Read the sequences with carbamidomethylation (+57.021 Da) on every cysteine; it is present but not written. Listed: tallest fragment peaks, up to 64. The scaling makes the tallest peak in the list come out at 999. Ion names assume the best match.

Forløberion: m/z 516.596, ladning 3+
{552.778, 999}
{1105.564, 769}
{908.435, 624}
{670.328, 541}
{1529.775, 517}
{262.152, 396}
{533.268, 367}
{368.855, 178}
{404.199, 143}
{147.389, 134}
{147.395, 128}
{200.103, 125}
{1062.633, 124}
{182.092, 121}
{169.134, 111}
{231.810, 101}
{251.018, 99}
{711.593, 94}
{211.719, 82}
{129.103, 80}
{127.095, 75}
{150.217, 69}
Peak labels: b(2)-H2O (182.092); b(2) (200.103); y(2) (262.152); y(7)^2+ (404.199); y(5) (533.268); y(10)^2+ (552.778); y(6) (670.328); y(8) (908.435)
Possible sequences:
* QALMPVTHHAAESR: 99%
Modified residues: none | Elemental formula: C65H106N22O20S | Matched intensity: 56% | Bond coverage: 7 of 13 | Source protein: protein kinase C (LOC113504905, A0A7E5WSD2) | Residues: 495-508 | Taxon: Trichoplusia ni | Measured neutral mass: 1546.766 Da | Residues the ladder does not order: Q1-A2, L3-M4, P5-V6, A10-E12, S13-R14

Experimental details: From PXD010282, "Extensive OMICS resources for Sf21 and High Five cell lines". Organisms in this study: Spodoptera frugiperda and Trichoplusia ni. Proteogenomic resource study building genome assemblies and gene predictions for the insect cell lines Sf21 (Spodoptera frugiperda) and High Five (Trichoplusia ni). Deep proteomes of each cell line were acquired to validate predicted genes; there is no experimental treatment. Recorded for this sample: strain: High Five; material: cells; extract: tryptic peptides, high pH reversed-phase prefractionated; method: MaxQuant Andromeda peak list, HCD FTMS. The digestion used trypsin. The software merged each recognised isotope cluster into one peak at charge 1.